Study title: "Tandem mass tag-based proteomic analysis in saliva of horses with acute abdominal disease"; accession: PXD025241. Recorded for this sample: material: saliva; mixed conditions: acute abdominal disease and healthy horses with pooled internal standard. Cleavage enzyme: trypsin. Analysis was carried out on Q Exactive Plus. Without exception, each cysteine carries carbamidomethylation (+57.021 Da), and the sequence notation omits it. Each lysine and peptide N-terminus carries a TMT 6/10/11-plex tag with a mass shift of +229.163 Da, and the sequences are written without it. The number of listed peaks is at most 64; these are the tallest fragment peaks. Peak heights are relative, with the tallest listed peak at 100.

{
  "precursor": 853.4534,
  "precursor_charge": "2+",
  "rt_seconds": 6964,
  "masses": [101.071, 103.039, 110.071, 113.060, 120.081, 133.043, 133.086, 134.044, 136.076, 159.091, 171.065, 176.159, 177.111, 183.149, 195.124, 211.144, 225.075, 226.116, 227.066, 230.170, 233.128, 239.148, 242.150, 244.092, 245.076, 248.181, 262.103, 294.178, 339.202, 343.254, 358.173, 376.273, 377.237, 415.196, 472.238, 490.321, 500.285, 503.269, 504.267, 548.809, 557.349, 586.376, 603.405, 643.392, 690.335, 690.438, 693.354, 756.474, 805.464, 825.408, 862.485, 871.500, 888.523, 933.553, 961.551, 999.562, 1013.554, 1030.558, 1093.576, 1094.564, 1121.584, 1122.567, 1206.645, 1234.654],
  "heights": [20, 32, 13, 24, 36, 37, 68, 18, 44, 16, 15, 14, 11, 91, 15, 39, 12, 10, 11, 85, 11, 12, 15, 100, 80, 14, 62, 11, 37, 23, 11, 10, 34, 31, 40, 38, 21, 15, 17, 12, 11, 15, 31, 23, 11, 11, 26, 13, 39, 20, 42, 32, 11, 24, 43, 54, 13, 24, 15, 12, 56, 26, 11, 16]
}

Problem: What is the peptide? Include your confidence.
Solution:
1) FLLSDGVCIPIQD: secure, 99%

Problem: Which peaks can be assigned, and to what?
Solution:
y1: 134.04
y2: 262.10
y4: 472.24
b1: 377.24
b2: 490.32
b3: 603.41
b4: 690.44
b5: 805.46
b6: 862.49
b7: 961.55
b8: 1121.58
y2-H2O: 244.09
y2-NH3: 245.08
a7: 933.55
internal-PIQ: 339.20
imm. Q: 101.07
imm. F: 120.08
imm. C(cam): 133.04
tag ion: 230.17

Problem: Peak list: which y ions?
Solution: y1, y2 and y4.